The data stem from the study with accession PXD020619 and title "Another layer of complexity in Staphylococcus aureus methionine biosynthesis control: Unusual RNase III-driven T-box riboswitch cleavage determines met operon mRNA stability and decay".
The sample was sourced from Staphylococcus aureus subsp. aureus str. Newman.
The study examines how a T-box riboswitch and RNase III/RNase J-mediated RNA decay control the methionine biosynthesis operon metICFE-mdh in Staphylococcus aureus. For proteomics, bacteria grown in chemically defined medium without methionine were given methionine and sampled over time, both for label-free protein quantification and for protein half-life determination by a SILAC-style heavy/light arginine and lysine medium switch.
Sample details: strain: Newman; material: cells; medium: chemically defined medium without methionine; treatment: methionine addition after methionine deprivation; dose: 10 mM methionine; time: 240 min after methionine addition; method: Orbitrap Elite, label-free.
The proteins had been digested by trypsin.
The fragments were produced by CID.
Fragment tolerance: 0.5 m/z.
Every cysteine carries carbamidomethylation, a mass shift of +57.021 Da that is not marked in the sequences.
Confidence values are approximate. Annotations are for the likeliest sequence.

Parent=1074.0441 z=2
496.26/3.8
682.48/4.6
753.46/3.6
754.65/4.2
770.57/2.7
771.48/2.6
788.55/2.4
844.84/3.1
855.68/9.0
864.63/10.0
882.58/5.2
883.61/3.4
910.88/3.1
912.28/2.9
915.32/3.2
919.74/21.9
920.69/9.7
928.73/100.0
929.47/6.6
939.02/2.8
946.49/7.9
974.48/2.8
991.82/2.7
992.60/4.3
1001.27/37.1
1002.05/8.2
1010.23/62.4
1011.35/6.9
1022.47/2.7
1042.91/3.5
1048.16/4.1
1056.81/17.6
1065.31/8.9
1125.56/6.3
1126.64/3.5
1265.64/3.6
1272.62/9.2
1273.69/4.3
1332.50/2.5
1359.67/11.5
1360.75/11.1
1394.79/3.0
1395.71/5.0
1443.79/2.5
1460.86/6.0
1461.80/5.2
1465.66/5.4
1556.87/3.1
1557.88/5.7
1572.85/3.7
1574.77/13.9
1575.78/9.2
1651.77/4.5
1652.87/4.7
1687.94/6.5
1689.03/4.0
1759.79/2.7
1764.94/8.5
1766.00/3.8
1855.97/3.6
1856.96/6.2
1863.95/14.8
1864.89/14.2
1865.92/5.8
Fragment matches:
ion	m/z
y17++	928.73
y18++	1010.23
b18++ or y18-H2O++	1001.27
y17-H2O++	919.74
b17	1863.95
b17 iso1	1864.89
y14	1574.77
y12	1359.67
y12 iso1	1360.75
y8-H2O	864.63
y11	1272.62
y14 iso1	1575.78
precursor-H2O++	1065.31
b16	1764.94
y15	1687.94
y10	1125.56
y13	1460.86
b13	1465.66
y8	882.58
y13 iso1	1461.80
b15 iso1	1652.87
y6	682.48
b15	1651.77
y11 iso1	1273.69
y15 iso1	1689.03
b16 iso1	1766.00
y4	496.26
y17	1855.97
b11	1265.64
y7	753.46
y10 iso1	1126.64
y8 iso1	883.61
y14-H2O	1556.87
b12	1394.79
b7-H2O	770.57
b9	1022.47
y13-NH3	1443.79
b7	788.55
Plausible peptides:
* KYPALNTSFNEEAGEIVHK [high]
Chemical formula: C96H147N25O31 | Precursor mass error: +1.9 ppm | Intensity explained: 76% | Bond coverage: 14 of 18 | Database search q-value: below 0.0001 | Protein match: Dihydrolipoyllysine-residue acetyltransferase component of pyruvate dehydrogenase complex (pdhC, Q59821) | Species: Staphylococcus aureus